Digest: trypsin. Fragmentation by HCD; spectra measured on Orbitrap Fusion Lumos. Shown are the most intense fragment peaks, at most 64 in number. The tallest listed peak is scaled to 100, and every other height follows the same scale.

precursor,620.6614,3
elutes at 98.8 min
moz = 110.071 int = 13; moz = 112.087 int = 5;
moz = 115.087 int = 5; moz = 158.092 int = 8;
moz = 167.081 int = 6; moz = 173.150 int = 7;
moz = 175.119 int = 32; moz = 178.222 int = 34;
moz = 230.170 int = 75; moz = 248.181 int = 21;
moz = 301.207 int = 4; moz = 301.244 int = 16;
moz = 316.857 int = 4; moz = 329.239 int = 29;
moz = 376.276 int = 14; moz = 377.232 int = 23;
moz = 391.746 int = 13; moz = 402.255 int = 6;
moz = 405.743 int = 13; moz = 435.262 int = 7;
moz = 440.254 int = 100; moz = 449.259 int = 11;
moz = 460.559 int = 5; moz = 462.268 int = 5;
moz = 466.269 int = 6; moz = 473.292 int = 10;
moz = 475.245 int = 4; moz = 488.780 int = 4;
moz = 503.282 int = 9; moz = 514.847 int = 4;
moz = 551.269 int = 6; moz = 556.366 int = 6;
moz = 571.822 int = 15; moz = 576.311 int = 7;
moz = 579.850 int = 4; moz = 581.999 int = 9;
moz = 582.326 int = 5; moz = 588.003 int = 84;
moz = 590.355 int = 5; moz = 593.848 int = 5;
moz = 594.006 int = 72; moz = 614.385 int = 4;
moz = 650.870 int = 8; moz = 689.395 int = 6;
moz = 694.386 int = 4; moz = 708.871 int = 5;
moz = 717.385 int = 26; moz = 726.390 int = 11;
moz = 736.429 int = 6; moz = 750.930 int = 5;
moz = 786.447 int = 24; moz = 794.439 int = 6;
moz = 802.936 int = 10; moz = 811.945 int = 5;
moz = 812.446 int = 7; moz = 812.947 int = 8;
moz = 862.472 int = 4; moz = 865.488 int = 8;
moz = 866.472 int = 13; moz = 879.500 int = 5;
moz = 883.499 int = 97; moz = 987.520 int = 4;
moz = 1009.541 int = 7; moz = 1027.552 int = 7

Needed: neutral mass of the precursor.
1858.962 Da, the result of (m/z minus 1.00728) times 3.

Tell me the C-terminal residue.
Arginine (R)

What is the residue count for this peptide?
It contains 15 residues.

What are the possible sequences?
(tmt)-VPNGRGS(ph)PPINSLSR
Estimated confidence: confident

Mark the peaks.
112.087 -> immonium R-17; 158.092 -> y1-17; 175.119 -> y1; 230.170 -> cleaved tag; 301.244 -> a1; 329.239 -> b1; 377.232 -> b5^2+; 405.743 -> b6^2+; 440.254 -> b7-98^2+; 462.268 -> y4; 488.780 -> b8-98^2+; 576.311 -> y5; 588.003 -> precursor-98^3+; 593.848 -> b10-98^2+; 650.870 -> b11-98^2+; 689.395 -> y6; 694.386 -> b12-98^2+; 717.385 -> y14-98^2+; 736.429 -> b5-17; 750.930 -> b13-98^2+; 786.447 -> y7; 794.439 -> b14-98^2+; 865.488 -> y8-18; 866.472 -> y8-17; 879.500 -> b7-98; 883.499 -> y8; 1009.541 -> y10-98

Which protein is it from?
Solute carrier family 45 member 4 (Slc45a4, Q0P5V9), residues 402 to 416.

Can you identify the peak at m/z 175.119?
The ion y1 gives the peak at m/z 175.119; it corresponds to the last residue (R), charge 1+.